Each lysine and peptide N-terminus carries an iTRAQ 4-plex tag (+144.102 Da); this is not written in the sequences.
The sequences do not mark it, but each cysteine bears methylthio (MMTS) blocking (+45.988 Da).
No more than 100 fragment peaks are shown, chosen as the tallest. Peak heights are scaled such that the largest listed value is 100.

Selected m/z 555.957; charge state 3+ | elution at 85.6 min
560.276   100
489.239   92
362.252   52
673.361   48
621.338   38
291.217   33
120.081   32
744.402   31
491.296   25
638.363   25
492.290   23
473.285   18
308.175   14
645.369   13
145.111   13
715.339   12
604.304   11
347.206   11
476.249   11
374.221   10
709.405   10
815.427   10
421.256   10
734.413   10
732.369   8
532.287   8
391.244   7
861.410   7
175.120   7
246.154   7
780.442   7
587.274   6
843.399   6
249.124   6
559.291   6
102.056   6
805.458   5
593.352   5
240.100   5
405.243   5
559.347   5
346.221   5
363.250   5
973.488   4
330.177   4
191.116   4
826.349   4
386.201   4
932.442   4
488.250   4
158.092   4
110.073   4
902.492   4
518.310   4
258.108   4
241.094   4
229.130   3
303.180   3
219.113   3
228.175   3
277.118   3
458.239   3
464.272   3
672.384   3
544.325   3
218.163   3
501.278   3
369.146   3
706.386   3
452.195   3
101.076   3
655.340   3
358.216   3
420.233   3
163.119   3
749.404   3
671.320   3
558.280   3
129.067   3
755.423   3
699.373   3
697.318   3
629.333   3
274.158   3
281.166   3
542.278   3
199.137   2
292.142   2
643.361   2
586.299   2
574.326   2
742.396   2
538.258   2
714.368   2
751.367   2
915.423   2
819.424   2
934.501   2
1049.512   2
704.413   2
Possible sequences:
#1 YLAELAEQQETAR	0.99
Monoisotopic mass: 1664.8491 Da; Cleavages seen: 12 of 12; Protein: DUF488 family protein (DN052_02690, A0A2W1KS21); Observed mass: 1664.849 Da; Order not shown by the fragments: none
Interpreted peaks: 102.056 = immonium E, 145.111 = cleaved tag, 158.092 = y_1-NH3, 175.120 = y_1, 229.130 = y_2-NH3, 246.154 = y_2, 308.175 = b_1, 330.177 = y_3-NH3, 347.206 = y_3, 421.256 = b_2, 458.239 = y_4-H2O, 476.249 = y_4, 492.290 = b_3, 586.299 = y_5-H2O, 587.274 = y_5-NH3, 604.304 = y_5, 621.338 = b_4, 715.339 = y_6-NH3, 732.369 = y_6, 734.413 = b_5, 805.458 = b_6, 843.399 = y_7-H2O, 861.410 = y_7, 915.423 = y_8-NH3, 932.442 = y_8, 934.501 = b_7

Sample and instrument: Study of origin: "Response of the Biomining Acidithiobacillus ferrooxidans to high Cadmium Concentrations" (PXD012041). Sample organism: Acidithiobacillus ferrooxidans ATCC 53993. Sample conditions: strain: ATCC 53993; material: cells; itraq mix: control (114), adapted to 100 mM CdSO4 (115), 60 min shock in 75 mM CdSO4 (116). Cleaved with trypsin. The peptides were measured on TripleTOF 5600.